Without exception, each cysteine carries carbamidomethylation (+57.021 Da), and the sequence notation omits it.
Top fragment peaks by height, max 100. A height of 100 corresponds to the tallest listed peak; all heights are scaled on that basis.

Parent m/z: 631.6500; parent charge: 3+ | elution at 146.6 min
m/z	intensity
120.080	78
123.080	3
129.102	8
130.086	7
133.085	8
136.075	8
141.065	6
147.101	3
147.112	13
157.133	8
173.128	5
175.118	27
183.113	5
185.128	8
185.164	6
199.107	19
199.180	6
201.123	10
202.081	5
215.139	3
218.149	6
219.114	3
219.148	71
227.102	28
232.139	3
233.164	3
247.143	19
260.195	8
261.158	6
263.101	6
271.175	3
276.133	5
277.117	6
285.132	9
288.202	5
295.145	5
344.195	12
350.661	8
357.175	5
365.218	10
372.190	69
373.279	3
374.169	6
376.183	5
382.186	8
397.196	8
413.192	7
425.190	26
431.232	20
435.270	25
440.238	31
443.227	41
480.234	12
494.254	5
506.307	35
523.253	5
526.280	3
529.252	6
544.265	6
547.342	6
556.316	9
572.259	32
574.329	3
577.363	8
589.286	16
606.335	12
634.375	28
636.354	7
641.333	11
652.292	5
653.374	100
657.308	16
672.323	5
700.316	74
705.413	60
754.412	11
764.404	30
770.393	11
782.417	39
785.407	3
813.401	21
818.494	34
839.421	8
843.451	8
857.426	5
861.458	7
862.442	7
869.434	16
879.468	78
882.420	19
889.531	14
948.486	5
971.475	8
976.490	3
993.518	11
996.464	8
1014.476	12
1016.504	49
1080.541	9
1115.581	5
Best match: (+43.01)-PFHFQISNPEFAFLR
Confidence: near certain
Calculated monoisotopic mass: 1891.9370 Da | Error: -4.6 ppm | Explained intensity: 54% | Backbone bonds with an ion: 13 of 14 | Protein match: 1-phosphatidylinositol 4,5-bisphosphate phosphodiesterase gamma-1 (PLCG1, P19174) | Position in protein: 1144-1158 | Taxon: Homo sapiens | Observed mass: 1891.928 Da | Residues whose order the peaks leave open: F2-H3
Ions assigned:
m/z 120.080: imm F
m/z 141.065: b1
m/z 173.128: int IS-CO
m/z 175.118: y1
m/z 183.113: int IS-H2O
m/z 199.107: int PE-CO
m/z 201.123: int IS
m/z 202.081: int SN
m/z 219.114: int FA
m/z 227.102: int PE
m/z 233.164: int FL-CO
m/z 261.158: int FL
m/z 271.175: y2-NH3
m/z 276.133: int FQ
m/z 277.117: int EF
m/z 285.132: int FH
m/z 288.202: y2
m/z 350.661: b5++
m/z 374.169: int PEF
m/z 397.196: a3
m/z 413.192: int HFQ
m/z 425.190: b3
m/z 431.232: y7-H2O++
m/z 435.270: y3
m/z 440.238: y7++
m/z 506.307: y4
m/z 544.265: a4
m/z 572.259: b4
m/z 636.354: y5-NH3
m/z 653.374: y5
m/z 672.323: a5
m/z 700.316: b5
m/z 764.404: y6-H2O
m/z 782.417: y6
m/z 785.407: a6
m/z 813.401: b6
m/z 861.458: y7-H2O
m/z 862.442: y7-NH3
m/z 879.468: y7
m/z 882.420: b7-H2O
m/z 976.490: y8-NH3
m/z 993.518: y8
m/z 996.464: b8-H2O
m/z 1014.476: b8
m/z 1080.541: y9

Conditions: Material from Homo sapiens was analysed. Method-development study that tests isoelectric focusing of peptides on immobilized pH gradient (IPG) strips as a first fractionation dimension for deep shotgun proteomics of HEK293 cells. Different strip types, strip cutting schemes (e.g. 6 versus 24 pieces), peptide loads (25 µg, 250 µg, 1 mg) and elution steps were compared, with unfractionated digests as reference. HEK293 protein digest; peptides focused on 7 cm IPG strips (pH 3-10 linear or other gradients), strips cut into pieces, peptides eluted and analysed by LC-MS/MS on a Q Exactive. Recorded for this sample: run type: fraction series; strain: HEK293; material: cells; dose: 1 mg peptide; fraction: 03. Digestion was done with trypsin. Spectra were acquired by HCD fragmentation.